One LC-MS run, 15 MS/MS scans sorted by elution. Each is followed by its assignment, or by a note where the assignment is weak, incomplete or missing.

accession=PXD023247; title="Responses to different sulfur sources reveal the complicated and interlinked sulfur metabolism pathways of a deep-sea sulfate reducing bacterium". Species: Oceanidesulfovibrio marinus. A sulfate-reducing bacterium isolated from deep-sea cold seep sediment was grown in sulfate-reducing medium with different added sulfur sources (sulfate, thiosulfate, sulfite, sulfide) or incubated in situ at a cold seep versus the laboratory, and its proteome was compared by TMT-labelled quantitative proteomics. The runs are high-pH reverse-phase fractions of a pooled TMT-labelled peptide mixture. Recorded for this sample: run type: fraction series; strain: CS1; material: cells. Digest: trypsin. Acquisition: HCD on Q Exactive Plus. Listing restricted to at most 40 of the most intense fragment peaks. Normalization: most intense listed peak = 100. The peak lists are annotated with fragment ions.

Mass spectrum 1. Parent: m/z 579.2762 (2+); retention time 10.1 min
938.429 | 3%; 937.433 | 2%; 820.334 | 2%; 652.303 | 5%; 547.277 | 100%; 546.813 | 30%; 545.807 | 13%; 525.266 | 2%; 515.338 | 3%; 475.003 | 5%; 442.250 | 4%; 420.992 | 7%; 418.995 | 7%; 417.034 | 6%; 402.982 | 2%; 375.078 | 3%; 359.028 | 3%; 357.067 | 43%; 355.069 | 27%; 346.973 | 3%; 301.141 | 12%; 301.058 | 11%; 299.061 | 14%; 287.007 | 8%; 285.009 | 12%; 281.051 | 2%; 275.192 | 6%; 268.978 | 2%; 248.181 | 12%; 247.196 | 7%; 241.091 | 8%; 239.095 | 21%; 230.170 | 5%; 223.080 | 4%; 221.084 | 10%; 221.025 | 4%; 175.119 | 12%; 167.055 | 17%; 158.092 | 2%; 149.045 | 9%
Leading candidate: no peptide assigned
Neutral mass: 1156.538 Da

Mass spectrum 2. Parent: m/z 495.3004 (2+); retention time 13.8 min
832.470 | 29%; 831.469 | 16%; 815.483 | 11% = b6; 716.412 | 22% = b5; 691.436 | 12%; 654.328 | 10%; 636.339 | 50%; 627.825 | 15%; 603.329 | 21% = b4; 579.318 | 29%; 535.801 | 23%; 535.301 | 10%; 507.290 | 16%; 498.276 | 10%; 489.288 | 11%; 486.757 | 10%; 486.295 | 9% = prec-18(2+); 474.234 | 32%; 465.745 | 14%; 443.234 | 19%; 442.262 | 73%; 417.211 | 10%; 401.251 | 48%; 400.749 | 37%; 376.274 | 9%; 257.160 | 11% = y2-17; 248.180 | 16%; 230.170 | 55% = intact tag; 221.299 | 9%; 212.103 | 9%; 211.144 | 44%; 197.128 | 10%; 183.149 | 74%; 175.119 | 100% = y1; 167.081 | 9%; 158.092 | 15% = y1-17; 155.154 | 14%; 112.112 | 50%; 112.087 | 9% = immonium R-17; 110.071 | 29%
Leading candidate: (tmt)-ASQSLVR
Posterior probability: 0.60
Neutral mass: 988.586 Da

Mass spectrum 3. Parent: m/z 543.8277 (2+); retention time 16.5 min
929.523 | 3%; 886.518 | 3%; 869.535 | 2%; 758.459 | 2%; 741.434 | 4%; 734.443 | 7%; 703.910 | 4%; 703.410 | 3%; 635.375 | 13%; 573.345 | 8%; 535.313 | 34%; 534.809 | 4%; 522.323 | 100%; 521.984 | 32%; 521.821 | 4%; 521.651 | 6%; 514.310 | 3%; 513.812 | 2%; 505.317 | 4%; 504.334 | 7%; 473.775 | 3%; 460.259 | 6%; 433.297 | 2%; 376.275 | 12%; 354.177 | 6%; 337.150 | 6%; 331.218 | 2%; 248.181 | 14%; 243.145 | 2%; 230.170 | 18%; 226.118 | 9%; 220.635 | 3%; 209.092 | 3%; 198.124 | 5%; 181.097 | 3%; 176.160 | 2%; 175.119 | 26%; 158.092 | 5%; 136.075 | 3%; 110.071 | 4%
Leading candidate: unknown
Neutral mass: 1085.641 Da

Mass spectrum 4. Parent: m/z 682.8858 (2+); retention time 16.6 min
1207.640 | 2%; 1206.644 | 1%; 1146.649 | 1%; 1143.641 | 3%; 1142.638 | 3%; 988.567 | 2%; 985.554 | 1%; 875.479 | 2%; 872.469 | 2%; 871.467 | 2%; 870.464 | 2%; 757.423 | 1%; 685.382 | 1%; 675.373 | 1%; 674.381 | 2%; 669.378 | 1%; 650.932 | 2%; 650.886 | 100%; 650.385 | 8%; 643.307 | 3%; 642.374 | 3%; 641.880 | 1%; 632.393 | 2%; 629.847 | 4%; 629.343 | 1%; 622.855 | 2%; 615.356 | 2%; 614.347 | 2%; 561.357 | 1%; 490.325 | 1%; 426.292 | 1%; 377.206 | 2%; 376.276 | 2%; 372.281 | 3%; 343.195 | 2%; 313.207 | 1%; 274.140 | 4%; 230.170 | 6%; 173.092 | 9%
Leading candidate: unidentified
Neutral mass: 1363.757 Da

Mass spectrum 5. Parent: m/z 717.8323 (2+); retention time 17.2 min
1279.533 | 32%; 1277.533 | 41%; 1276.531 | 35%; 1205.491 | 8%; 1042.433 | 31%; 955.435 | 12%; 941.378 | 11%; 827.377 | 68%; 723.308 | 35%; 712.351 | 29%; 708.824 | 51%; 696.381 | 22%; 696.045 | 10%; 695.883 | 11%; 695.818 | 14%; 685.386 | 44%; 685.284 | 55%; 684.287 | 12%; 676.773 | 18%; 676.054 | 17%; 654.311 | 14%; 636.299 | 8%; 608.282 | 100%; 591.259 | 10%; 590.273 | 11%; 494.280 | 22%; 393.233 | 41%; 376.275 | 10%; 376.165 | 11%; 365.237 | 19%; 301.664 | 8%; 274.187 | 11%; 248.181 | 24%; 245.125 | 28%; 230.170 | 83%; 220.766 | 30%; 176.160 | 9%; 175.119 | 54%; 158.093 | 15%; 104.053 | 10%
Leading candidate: no confident match
Neutral mass: 1433.650 Da

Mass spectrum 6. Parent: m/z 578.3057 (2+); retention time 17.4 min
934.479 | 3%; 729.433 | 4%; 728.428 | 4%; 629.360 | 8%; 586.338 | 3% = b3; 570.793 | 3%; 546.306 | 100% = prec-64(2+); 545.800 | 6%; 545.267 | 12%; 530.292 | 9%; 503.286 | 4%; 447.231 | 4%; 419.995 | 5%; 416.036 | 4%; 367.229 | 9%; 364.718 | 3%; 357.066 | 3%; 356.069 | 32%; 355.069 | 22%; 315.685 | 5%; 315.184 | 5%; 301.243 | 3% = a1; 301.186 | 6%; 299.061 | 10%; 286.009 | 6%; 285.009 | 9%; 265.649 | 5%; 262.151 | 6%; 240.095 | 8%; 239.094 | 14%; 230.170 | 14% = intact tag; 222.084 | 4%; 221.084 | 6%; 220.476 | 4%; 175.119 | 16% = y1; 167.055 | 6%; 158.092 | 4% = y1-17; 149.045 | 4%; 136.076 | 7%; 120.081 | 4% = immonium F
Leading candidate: (tmt)-VQEM(ox)TFR
Posterior probability: 0.35
Neutral mass: 1154.597 Da

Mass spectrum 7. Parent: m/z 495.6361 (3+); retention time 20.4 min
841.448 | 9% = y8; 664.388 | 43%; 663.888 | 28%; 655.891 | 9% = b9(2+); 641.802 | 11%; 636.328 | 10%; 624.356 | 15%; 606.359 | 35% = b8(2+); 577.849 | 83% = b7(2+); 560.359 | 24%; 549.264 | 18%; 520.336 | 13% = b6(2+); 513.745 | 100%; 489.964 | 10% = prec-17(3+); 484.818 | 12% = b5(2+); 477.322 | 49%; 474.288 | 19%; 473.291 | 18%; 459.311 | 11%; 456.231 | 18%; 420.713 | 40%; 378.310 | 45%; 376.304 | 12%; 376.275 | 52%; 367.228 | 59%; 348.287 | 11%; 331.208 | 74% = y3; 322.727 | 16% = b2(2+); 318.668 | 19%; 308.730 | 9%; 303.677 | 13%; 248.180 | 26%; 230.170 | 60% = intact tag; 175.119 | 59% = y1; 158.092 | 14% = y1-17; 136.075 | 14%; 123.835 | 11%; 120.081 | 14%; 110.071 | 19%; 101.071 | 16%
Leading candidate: (tmt)-GK(tmt)PNLADGVR
Posterior probability: 0.65
Neutral mass: 1483.886 Da

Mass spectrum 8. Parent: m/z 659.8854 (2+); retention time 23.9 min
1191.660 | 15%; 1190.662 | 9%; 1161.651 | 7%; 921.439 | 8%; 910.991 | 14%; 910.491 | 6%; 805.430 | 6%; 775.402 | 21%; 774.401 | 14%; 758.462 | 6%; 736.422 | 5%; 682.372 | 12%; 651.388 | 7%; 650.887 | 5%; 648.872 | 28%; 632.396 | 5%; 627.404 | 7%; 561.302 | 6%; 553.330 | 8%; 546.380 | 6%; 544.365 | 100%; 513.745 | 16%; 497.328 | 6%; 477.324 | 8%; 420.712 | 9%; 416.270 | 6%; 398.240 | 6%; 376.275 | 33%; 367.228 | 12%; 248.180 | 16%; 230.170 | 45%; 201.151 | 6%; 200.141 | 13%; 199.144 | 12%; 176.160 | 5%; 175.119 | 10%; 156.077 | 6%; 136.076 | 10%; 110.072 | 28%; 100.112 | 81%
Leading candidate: none found
Neutral mass: 1317.756 Da

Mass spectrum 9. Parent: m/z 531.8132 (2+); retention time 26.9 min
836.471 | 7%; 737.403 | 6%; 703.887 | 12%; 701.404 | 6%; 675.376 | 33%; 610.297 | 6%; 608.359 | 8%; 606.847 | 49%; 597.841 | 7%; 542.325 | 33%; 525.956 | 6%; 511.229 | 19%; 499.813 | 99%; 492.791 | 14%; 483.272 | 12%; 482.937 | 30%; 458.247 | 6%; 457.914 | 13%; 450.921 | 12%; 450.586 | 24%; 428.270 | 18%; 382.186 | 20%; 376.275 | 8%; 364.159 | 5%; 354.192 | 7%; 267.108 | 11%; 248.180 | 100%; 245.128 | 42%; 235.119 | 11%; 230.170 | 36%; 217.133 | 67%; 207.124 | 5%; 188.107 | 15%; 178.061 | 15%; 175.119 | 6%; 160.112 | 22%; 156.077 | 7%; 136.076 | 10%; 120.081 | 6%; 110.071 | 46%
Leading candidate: no peptide assigned
Neutral mass: 1061.612 Da

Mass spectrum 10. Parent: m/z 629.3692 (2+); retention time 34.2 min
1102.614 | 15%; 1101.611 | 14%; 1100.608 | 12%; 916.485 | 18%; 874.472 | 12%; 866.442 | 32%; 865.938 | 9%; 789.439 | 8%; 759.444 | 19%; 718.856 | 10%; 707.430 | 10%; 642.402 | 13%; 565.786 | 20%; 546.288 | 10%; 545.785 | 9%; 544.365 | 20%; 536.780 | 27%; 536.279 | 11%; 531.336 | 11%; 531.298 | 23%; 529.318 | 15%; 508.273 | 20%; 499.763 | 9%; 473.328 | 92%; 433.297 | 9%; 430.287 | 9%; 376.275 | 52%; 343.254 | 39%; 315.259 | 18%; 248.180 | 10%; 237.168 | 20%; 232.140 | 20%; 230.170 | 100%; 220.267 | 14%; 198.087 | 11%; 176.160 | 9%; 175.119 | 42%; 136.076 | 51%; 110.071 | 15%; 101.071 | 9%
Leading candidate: not identified
Neutral mass: 1256.724 Da

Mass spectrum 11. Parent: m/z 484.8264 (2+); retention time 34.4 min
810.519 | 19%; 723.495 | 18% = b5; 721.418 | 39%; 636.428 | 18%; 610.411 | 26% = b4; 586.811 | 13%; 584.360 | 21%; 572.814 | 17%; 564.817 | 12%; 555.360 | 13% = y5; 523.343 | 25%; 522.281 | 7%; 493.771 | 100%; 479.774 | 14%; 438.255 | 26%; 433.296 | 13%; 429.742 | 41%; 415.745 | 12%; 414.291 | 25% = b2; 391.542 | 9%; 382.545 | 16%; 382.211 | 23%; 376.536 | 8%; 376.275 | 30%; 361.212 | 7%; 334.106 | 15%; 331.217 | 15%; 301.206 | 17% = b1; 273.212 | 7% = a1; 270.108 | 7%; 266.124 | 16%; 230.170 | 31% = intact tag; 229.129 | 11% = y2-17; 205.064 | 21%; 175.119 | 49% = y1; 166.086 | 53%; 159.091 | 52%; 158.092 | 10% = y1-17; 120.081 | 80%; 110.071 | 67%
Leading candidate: (tmt)-ALPVLAR
Posterior probability: 0.80
Neutral mass: 967.638 Da

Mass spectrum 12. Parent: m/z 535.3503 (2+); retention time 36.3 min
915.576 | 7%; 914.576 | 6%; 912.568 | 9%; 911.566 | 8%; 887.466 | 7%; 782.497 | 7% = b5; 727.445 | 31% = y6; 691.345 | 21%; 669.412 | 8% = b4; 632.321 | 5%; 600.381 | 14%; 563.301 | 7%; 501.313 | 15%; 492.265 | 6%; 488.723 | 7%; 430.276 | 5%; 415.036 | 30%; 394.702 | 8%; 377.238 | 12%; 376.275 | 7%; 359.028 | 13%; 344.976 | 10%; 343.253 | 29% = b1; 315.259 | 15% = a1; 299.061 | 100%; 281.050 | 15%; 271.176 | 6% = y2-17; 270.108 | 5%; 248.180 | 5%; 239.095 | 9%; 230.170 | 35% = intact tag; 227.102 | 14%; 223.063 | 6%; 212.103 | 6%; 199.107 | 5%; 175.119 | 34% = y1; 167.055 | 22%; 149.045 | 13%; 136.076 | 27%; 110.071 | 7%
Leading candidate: (tmt)-LPQTILR
Posterior probability: 0.65
Neutral mass: 1068.686 Da

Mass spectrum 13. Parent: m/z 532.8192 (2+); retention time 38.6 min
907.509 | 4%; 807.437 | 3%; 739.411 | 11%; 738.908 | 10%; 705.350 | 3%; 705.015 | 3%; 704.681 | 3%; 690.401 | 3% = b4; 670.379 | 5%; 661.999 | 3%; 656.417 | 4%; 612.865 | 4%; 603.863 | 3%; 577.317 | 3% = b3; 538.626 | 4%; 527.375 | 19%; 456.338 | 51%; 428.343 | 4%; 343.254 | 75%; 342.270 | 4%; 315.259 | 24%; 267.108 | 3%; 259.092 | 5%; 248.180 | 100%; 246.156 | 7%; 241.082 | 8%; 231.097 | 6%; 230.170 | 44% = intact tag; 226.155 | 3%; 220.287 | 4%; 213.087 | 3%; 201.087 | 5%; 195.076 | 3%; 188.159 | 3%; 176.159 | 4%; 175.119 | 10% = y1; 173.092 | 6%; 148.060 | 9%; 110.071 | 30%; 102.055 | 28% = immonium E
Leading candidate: (tmt)-AFELLSR
Posterior probability: 0.40
Neutral mass: 1063.624 Da

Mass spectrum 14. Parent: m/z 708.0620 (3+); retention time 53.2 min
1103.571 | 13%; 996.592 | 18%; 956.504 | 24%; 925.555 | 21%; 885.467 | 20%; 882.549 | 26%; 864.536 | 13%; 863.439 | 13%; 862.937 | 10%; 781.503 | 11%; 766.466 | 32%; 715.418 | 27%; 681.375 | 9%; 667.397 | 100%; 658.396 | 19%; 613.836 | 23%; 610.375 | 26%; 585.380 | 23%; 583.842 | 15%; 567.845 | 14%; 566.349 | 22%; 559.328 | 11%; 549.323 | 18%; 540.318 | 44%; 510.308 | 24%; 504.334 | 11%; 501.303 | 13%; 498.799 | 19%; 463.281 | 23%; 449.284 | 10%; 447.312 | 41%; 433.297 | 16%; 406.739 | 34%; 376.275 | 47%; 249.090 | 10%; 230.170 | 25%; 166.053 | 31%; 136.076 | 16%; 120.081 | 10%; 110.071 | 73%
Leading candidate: no confident match
Neutral mass: 2121.164 Da
Some peaks fit a peptide that may have been co-isolated: (tmt)-SIEVGPLATM(ox)LVGYAK(tmt) (3+), giving y1 (376.275) | y2 (447.312) | b3 (559.328) | y3 (610.375) | b4 (658.396) | y4 (667.397) | b5 (715.418) | y5 (766.466) | b7 (925.555) | b8 (996.592)

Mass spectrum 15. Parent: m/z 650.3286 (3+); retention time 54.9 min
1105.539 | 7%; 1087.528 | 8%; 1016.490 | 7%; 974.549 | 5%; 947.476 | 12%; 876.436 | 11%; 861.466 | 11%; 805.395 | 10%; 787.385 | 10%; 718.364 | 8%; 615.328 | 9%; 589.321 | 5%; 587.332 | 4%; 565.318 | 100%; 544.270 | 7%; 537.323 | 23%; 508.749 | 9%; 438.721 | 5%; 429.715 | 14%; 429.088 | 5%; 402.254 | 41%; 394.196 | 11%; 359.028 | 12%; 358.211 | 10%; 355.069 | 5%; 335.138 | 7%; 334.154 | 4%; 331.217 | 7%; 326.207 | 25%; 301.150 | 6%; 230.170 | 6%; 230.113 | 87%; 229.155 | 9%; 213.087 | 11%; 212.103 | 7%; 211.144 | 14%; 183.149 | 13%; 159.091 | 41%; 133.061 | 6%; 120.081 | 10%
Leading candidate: no reliable match
Neutral mass: 1947.964 Da